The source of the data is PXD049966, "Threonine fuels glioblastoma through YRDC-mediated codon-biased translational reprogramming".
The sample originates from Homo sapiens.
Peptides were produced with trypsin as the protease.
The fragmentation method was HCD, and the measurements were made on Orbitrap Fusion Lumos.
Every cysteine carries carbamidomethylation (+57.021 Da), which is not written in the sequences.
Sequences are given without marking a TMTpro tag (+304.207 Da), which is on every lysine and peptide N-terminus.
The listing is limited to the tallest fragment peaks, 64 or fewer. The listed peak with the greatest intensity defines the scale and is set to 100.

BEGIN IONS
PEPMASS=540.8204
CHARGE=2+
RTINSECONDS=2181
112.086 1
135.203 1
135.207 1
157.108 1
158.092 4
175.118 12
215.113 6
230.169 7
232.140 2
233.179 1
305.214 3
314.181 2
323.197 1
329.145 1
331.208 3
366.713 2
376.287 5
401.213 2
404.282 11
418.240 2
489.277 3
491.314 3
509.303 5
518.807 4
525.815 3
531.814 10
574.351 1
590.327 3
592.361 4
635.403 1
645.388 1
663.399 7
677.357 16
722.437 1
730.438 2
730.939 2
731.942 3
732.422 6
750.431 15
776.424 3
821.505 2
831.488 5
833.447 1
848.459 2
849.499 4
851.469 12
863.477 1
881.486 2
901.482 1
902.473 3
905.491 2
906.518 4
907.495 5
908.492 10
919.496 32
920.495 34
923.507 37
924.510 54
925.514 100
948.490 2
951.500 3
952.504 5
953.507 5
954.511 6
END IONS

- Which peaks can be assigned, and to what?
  [(677.357, "y7"), (750.431, "b5"), (175.118, "y1"), (404.282, "b1"), (531.814, "parent-18(2+)"), (663.399, "b4"), (732.422, "b5-18"), (215.113, "y2-17"), (831.488, "b6-18"), (376.287, "a1"), (158.092, "y1-17"), (849.499, "b6"), (592.361, "b3"), (906.518, "b7"), (491.314, "b2"), (305.214, "whole tag"), (590.327, "y6"), (489.277, "y5"), (331.208, "y3"), (232.140, "y2"), (418.240, "y4"), (314.181, "y3-17"), (401.213, "y4-17"), (821.505, "a6"), (574.351, "b3-18"), (112.086, "Imm-R-17"), (722.437, "a5"), (645.388, "b4-18"), (157.108, "y1-18"), (635.403, "a4")]

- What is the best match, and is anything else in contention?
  {"VSTASVGR": 0.99}

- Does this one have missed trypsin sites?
  No site was missed.